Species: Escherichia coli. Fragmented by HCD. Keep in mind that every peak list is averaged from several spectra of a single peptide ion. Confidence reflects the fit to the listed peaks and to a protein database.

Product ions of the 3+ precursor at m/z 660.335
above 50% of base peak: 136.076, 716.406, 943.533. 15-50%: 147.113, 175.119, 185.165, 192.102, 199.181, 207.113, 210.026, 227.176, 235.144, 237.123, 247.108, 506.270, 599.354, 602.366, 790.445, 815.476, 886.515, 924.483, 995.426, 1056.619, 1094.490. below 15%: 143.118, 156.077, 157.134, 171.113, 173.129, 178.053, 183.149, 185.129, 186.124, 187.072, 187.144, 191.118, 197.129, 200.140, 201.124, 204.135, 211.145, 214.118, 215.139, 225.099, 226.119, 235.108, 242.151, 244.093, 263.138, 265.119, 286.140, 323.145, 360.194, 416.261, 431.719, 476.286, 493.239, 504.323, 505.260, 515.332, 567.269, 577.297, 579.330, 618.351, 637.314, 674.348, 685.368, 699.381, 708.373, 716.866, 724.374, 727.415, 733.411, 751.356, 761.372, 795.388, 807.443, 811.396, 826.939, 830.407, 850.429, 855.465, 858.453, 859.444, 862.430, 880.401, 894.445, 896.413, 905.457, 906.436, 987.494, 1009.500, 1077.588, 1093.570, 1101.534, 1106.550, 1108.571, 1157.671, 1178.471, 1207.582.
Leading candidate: VYGEVATTSSHELAM[Oxidation]IVR
Certainty: low, 60%
Other candidates: anything else (low, 40%)
Interpreted peaks:
| m/z | ion |
|---|---|
| 136.076 | imm(Y) |
| 175.119 | y1 |
| 235.144 | a2 |
| 850.429 | y16-NH3++ |
| 263.138 | b2 |
| 830.407 | y15++ |